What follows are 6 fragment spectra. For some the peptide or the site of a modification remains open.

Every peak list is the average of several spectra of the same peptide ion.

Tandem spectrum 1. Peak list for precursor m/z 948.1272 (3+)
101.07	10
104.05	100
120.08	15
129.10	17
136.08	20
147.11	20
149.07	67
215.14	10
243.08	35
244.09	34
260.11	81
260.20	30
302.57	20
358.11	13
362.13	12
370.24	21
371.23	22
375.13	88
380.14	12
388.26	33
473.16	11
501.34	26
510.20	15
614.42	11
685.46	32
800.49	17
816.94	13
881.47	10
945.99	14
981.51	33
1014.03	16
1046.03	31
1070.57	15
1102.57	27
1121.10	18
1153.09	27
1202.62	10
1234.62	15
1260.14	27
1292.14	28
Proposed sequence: MQDYTLEAEEGRDMM(ox)LLDALIQLK (about even, 60%); or MQDYTLEAEEGRDM(ox)MLLDALIQLK (about even, 40%)
Positional isomers that this scan does not fully resolve.
Assignments for the leading candidate: 101.07 = immonium Q, 104.05 = immonium M, 129.10 = y1-H2O+, 136.08 = immonium Y, 147.11 = y1+, 215.14 = internal TL, 243.08 = b2-NH3+, 244.09 = internal QD, 260.11 = b2+, 260.20 = y2+, 358.11 = b3-NH3+, 362.13 = internal DYT-H2O, 370.24 = y3-H2O+, 371.23 = y3-NH3+, 375.13 = b3+, 380.14 = internal DYT, 388.26 = y3+, 501.34 = y4+, 614.42 = y5+, 685.46 = y6+, 800.49 = y7+, 816.94 = y14++, 881.47 = y15++, 945.99 = y16++, 981.51 = y17++, 1014.03 = y18-CH4SO++, 1046.03 = y18++, 1070.57 = y19-CH4SO++, 1102.57 = y19++, 1121.10 = y20-CH4SO++, 1153.09 = y20++, 1202.62 = y21-CH4SO++, 1234.62 = y21++

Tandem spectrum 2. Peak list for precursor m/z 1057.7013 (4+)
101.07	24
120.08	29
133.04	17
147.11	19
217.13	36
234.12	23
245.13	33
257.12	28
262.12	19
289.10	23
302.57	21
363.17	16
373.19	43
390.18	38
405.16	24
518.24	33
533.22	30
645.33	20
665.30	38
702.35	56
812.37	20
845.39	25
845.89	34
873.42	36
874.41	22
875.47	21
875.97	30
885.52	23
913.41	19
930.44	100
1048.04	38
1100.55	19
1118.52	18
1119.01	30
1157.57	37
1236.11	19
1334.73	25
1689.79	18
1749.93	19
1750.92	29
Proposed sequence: NFQQFFGDDSPFC(cam)Q(deam)EGSPFQSSPFC(cam)QGGLGGNGGGQQQK (about even, 45%); or NFQQFFGDDSPFC(cam)QEGSPFQ(deam)SSPFC(cam)QGGLGGNGGGQQQK (less likely, 35%); or NFQQFFGDDSPFC(cam)QEGSPFQSSPFC(cam)Q(deam)GGLGGNGGGQQQK (less likely, 10%)
Positional isomers that this scan does not fully resolve.
Assignments for the leading candidate: 101.07 = immonium Q, 120.08 = immonium F, 133.04 = immonium C(cam), 147.11 = y1+, 217.13 = internal PF-CO, 234.12 = a2+, 245.13 = internal PF, 257.12 = internal QQ, 262.12 = b2+, 289.10 = internal C(cam)Q, 363.17 = internal FQS, 373.19 = internal PFQ, 390.18 = b3+, 405.16 = internal PFC(cam), 518.24 = b4+, 533.22 = internal PFC(cam)Q, 645.33 = y6+, 665.30 = b5+, 702.35 = y7+, 812.37 = b6+, 845.39 = y17++, 845.89 = y17++ isotope, 873.42 = y9+, 874.41 = y9+ isotope, 913.41 = y10-NH3+, 930.44 = y10+, 1100.55 = y12+, 1118.52 = y22++, 1119.01 = y22++ isotope, 1157.57 = y13+, 1689.79 = y17+

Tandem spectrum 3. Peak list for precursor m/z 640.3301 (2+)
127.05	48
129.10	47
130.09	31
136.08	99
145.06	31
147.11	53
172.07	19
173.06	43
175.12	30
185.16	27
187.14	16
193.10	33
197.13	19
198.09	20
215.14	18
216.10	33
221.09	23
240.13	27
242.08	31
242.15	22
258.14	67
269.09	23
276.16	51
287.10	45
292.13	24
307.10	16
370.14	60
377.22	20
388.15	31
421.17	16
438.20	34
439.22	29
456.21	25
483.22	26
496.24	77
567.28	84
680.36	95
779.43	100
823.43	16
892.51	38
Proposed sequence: N(deam)GNTLVLAGYEK (highly likely, 95%)
Modifications: deamidation on N1
Formula: C56H90N14O20
Assignments: 129.10 = y1-H2O+, 130.09 = y1-NH3+, 136.08 = immonium Y, 145.06 = a2+, 147.11 = y1+, 172.07 = internal GN, 173.06 = b2+, 187.14 = internal TL-CO, 193.10 = internal GY-CO, 197.13 = internal TL-H2O, 198.09 = internal NT-H2O, 215.14 = internal TL, 216.10 = internal NT, 221.09 = internal GY, 242.15 = internal LAG, 258.14 = y2-H2O+, 269.09 = b3-H2O+, 276.16 = y2+, 287.10 = b3+, 292.13 = internal AGY, 370.14 = b4-H2O+, 388.15 = b4+, 421.17 = internal AGYE, 439.22 = y3+, 483.22 = b5-H2O+, 496.24 = y4+, 567.28 = y5+, 680.36 = y6+, 779.43 = y7+, 823.43 = b9-H2O+, 892.51 = y8+

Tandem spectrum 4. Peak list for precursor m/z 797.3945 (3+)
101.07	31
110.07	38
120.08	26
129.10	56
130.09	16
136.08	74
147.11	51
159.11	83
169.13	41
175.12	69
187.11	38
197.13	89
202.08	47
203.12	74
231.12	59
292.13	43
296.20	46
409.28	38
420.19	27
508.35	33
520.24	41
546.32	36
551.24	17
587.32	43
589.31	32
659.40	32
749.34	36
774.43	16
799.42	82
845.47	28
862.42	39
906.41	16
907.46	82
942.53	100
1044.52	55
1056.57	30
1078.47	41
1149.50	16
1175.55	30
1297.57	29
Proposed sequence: MVEAGQM(ox)TATVAQNPADIGATGLK (highly likely, 85%); or anything else (less likely, 15%)
Modifications: oxidation on M7
Formula: C99H168N28O36S2
Protein: D-allose-binding periplasmic protein (alsB, P39265)
Species: Escherichia coli
Assignments: 101.07 = immonium Q, 129.10 = y1-H2O+, 130.09 = y1-NH3+, 147.11 = y1+, 159.11 = y3++, 203.12 = a2+, 231.12 = b2+, 546.32 = y6+, 774.43 = y8+, 845.47 = y9+, 942.53 = y10+, 1056.57 = y11+

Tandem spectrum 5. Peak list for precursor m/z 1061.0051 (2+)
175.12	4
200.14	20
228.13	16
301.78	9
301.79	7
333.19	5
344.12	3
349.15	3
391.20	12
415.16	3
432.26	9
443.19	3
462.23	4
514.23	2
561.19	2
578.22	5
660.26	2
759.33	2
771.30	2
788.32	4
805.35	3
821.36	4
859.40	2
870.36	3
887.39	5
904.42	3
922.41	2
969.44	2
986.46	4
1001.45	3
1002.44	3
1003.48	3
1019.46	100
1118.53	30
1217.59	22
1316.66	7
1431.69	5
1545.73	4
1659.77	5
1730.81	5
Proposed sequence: NIYANNDVVVPTGGC(cam)DVSAR (almost certain, 99%)
Modifications: carbamidomethylation on C15
Formula: C88H141N27O32S
Protein: Type 1 fimbrin D-mannose specific adhesin (fimH, P08191)
Species: Escherichia coli
Assignments: 175.12 = y1+, 200.14 = a2+, 228.13 = b2+, 333.19 = y3+, 344.12 = internal NND, 349.15 = internal YAN, 391.20 = b3+, 415.16 = internal ANND, 432.26 = y4+, 443.19 = internal NNDV, 462.23 = b4+, 788.32 = b7-NH3+, 805.35 = b7+, 821.36 = y8+, 887.39 = b8-NH3+, 904.42 = b8+, 922.41 = y9+, 986.46 = b9-NH3+, 1001.45 = y10-H2O+, 1002.44 = y10-NH3+, 1003.48 = b9+, 1019.46 = y10+, 1118.53 = y11+, 1217.59 = y12+, 1316.66 = y13+, 1431.69 = y14+, 1545.73 = y15+, 1659.77 = y16+, 1730.81 = y17+

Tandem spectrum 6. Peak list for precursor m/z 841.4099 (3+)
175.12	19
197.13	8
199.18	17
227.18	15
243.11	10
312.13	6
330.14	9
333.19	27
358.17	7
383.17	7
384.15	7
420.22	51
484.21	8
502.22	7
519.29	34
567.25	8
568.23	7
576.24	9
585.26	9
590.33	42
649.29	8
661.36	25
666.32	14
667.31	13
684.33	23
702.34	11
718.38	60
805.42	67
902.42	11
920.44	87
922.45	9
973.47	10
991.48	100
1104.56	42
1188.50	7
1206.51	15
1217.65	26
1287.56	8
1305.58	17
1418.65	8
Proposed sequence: NGGTATTVSMGN(deam)GGVLLADSGAAVSGTR (almost certain, 99%)
Modifications: deamidation on N12
Formula: C101H172N32O41S
Protein: Antigen 43 (flu, P39180)
Species: Escherichia coli
Assignments: 175.12 = y1+, 199.18 = internal LL-CO, 227.18 = internal LL, 312.13 = b4-H2O+, 330.14 = b4+, 333.19 = y3+, 383.17 = b5-H2O+, 384.15 = b5-NH3+, 420.22 = y4+, 484.21 = b6-H2O+, 502.22 = b6+, 519.29 = y5+, 585.26 = b7-H2O+, 590.33 = y6+, 661.36 = y7+, 684.33 = b8-H2O+, 702.34 = b8+, 718.38 = y8+, 805.42 = y9+, 973.47 = y11-H2O+, 991.48 = y11+, 1104.56 = y12+, 1188.50 = b14-H2O+, 1206.51 = b14+, 1217.65 = y13+, 1287.56 = b15-H2O+, 1305.58 = b15+, 1418.65 = b16+

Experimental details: The sample was obtained from Escherichia coli. Fragmentation by HCD.